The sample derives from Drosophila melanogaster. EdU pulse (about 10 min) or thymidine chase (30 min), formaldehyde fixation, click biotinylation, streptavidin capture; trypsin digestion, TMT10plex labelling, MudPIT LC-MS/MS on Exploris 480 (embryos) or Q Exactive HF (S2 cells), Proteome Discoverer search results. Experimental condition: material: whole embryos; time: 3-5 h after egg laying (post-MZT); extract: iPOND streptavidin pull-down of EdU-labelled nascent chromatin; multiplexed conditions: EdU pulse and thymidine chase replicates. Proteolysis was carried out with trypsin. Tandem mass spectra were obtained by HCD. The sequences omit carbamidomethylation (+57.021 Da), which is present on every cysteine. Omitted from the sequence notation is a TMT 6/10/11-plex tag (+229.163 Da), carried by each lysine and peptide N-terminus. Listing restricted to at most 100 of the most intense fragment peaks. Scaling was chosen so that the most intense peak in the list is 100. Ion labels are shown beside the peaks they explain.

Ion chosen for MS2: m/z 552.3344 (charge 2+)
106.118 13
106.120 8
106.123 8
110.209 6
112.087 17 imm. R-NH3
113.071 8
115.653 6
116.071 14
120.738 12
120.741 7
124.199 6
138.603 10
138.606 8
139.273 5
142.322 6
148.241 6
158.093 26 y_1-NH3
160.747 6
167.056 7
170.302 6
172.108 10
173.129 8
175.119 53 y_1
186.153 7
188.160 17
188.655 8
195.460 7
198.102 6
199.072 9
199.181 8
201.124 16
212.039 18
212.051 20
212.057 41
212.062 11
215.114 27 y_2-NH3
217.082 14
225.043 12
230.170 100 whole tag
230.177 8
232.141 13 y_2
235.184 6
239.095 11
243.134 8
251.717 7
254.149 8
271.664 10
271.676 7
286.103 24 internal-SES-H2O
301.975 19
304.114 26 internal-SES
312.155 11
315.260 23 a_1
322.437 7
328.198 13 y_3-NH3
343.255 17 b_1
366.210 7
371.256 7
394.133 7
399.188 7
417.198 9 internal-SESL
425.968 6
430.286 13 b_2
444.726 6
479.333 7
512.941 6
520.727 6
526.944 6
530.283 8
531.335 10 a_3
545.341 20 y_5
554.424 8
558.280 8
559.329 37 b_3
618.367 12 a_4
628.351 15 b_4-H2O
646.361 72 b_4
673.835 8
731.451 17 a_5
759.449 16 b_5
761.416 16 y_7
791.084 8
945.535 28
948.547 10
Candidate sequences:
1. LSESLLGR	almost certain
Chemical formula: C45[13C]4H87N12[15N]O15
Calculated mass: 1102.6549 Da
Precursor error: -0.6 ppm
Bonds covered: 7 of 7
Precursor neutral mass: 1102.654 Da